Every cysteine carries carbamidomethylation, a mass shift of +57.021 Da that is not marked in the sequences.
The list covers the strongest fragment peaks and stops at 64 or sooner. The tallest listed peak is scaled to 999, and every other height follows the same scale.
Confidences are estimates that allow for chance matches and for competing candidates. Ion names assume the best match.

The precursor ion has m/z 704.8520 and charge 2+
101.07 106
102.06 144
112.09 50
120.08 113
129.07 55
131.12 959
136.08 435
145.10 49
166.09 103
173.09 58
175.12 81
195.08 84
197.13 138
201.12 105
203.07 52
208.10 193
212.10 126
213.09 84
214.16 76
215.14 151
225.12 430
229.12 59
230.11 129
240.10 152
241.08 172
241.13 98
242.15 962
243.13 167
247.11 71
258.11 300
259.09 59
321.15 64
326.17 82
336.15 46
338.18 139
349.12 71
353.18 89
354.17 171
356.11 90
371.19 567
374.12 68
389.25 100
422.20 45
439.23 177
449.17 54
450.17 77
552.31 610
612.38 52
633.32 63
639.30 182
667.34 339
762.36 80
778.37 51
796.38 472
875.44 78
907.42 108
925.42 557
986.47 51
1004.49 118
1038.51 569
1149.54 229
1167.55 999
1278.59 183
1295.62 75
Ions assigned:
mz,ion
338.18,y2 +RY
439.23,y3 +T
552.31,y4 +L
667.34,y5 +D
796.38,y6 +E
925.42,y7 +E
1038.51,y8 +L
1167.55,y9 +E
1295.62,y10 +Q
242.15,b2 +IQ
371.19,b3 +E
321.15,y2-NH3
422.20,y3-NH3
778.37,y6-H2O
907.42,y7-H2O
1149.54,y9-H2O
1278.59,y10-NH3
639.30,y10-H2O++
225.12,b2-NH3
353.18,b3-H2O
354.17,b3-NH3
214.16,a2
197.13,internal LT-H2O
201.12,internal DL-CO
215.14,internal LT
229.12,internal DL
230.11,internal QE-CO
240.10,internal QE-H2O
241.08,internal EE-H2O
243.13,internal EL
258.11,internal QE
259.09,internal EE
356.11,internal EED-H2O
374.12,internal EED
101.07,Imm-Q
102.06,Imm-E
112.09,Imm-R-NH3
136.08,Imm-Y
Best match: IQELEEDLTRY, probability 0.99
PTMs: none
Molecular formula: C61H97N15O23
Theoretical neutral mass: 1407.6882 Da
Error: +0.9 ppm
Intensity explained: 76%
Precursor neutral mass: 1407.689 Da
Cleavage: one end was not made by the enzyme
Residues whose order the peaks leave open: R10-Y11

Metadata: The biological source of the sample is Synechococcus elongatus PCC 7942 = FACHB-805. Experimental condition: strain: PCC 7942; material: isolated thylakoid membranes; genotype: wild type; medium: BG11; treatment: growth light (40 µmol photons m-2 s-1); time: 14 days. The enzyme used for digestion was trypsin. The instrument in this experiment was Q Exactive.